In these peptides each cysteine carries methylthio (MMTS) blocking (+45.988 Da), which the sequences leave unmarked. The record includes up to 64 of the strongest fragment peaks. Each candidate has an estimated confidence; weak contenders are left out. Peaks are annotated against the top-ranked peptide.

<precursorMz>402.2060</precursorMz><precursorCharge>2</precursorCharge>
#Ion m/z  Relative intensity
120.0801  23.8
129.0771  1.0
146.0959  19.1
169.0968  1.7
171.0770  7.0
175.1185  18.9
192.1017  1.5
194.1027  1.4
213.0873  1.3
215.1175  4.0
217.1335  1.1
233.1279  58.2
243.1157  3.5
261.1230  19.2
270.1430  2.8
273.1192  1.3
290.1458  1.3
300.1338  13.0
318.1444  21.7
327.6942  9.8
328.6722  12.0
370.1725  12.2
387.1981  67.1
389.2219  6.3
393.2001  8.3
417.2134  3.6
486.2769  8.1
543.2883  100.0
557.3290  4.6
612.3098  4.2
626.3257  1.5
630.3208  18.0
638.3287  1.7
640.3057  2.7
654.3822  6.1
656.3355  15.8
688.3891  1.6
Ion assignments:
immonium F: 120.0801
a1: 146.0959
y1: 175.1185
internal-PD: 213.0873
a2: 233.1279
b2-H2O: 243.1157
b2: 261.1230
y2-NH3: 273.1192
y2: 290.1458
b3-H2O: 300.1338
b3: 318.1444
y3-NH3: 370.1725
y3: 387.1981
precursor-H2O^2+: 393.2001
b4: 417.2134
y5: 543.2883
y6-H2O: 612.3098
y6: 630.3208
Candidates:
  (+26)-FSGVPDR: likely
Neutral mass: 802.397 Da

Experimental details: Proteolysis: trypsin. Data acquired on LTQ Orbitrap Elite.